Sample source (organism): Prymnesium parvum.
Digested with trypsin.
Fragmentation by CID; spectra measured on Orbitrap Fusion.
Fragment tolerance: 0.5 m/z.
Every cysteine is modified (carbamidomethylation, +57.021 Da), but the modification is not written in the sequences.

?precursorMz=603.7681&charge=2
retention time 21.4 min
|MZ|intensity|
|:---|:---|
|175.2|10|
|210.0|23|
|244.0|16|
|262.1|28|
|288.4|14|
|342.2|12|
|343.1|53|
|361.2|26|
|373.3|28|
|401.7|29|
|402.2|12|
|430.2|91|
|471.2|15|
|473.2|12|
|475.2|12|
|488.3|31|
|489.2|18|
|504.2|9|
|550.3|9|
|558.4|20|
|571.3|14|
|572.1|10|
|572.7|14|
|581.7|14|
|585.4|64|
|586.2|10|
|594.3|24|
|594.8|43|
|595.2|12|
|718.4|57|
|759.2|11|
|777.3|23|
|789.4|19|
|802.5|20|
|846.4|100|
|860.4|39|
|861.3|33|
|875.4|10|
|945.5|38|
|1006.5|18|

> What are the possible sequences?
CTVGACQPSAR - secure

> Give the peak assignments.
y1+ (175.2), b2-H2O+ (244.0), b2+ (262.1), b3-H2O+ (343.1), b3+ (361.2), y4+ (430.2), b5-H2O+ (471.2), y9++ (473.2), y5+ (558.4), precursor-H2O++ (594.8), y6+ (718.4), b7-H2O+ (759.2), b7+ (777.3), y7+ (789.4), y8+ (846.4), y9+ (945.5)

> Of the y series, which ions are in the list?
y1, y4, y5, y6, y7, y8 and y9.

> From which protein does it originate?
H(+)-exporting diphosphatase (AB1Y20_008172, A0AB34ITG5), residues 166 to 176.

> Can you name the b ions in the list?
b2, b3 and b7.